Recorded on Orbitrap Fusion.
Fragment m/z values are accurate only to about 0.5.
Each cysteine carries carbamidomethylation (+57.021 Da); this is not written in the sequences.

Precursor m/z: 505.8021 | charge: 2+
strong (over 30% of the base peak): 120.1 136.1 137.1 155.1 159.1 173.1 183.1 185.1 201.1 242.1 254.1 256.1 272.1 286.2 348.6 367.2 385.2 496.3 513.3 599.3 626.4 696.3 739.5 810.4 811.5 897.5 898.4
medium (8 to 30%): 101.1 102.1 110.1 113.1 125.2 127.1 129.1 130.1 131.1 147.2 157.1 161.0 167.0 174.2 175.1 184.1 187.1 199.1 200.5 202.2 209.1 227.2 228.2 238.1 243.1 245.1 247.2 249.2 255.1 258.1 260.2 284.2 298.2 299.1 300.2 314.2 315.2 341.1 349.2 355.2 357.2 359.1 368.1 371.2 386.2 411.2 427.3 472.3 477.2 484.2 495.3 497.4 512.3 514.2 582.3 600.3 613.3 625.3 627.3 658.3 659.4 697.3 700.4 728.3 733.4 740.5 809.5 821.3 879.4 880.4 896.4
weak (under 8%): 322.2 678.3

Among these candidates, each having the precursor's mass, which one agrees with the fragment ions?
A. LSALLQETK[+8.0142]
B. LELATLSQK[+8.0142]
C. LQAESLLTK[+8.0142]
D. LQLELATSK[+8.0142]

LSALLQETK[+8.0142] (A).

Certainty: 0.99
Assignments:
| m/z | ion |
|---|---|
| 155.1 | y1 |
| 173.1 | a2 |
| 183.1 | b2-H2O |
| 201.1 | b2 |
| 238.1 | y2-H2O |
| 254.1 | b3-H2O |
| 256.1 | y2 |
| 272.1 | b3 |
| 367.2 | b4-H2O or y3-H2O |
| 385.2 | y3 or b4 |
| 495.3 | y4-H2O |
| 513.3 | y4 |
| 514.2 | y4 M+1 |
| 626.4 | y5 |
| 627.3 | y5 M+1 |
| 739.5 | y6 |
| 740.5 | y6 M+1 |
| 810.4 | y7 |
| 811.5 | y7 M+1 |
| 897.5 | y8 |
| 898.4 | y8 M+1 |